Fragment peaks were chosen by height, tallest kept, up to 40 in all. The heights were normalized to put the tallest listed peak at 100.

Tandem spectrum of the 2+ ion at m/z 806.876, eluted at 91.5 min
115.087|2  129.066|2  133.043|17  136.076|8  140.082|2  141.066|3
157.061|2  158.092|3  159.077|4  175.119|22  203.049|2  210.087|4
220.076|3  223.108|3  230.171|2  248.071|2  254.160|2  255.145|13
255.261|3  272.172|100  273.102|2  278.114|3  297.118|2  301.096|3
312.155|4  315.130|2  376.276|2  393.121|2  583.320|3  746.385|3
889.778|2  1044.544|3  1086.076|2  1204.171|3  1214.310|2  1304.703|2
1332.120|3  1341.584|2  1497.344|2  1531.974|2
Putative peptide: GTC(+57.02)SYGGAIYPVDPR - probable, 90%
Chemical formula: C70H105N19O23S
Theoretical neutral mass: 1611.7351 Da
Matched intensity: 80%
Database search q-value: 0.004
Protein's organism: Mytilus galloprovincialis
Precursor neutral mass: 1611.737 Da
Order not shown by the fragments: G1-T2, C3-Y5, G6-I9, P11-D13
Fragment annotation: y2 = 272.17 | y1 = 175.12 | imm C(cam) = 133.04 | y2-NH3 = 255.15 | imm Y = 136.08 | b2 = 159.08 | internal PVD = 312.16 | internal YGG = 278.11 | b3-H2O = 301.10 | internal C(+57.02)S-CO = 220.08 | y1-NH3 = 158.09 | y6 = 746.39 | y10 = 1044.54 | b2-H2O = 141.07 | y5 = 583.32 | internal GA = 129.07 | internal C(+57.02)S = 248.07 | b13 = 1341.58 | y2-H2O = 254.16

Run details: This one is from Mytilus galloprovincialis. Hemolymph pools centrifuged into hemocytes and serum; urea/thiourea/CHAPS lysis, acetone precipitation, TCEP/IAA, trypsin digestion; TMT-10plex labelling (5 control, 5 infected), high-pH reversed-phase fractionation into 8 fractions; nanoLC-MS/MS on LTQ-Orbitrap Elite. Recorded for this sample: run type: fraction series; material: hemocytes; tmt mix: 5 control and 5 Vibrio splendidus infected pools; fraction: high pH fraction 2. The proteins underwent trypsin digestion. Which instrument? LTQ Orbitrap Elite.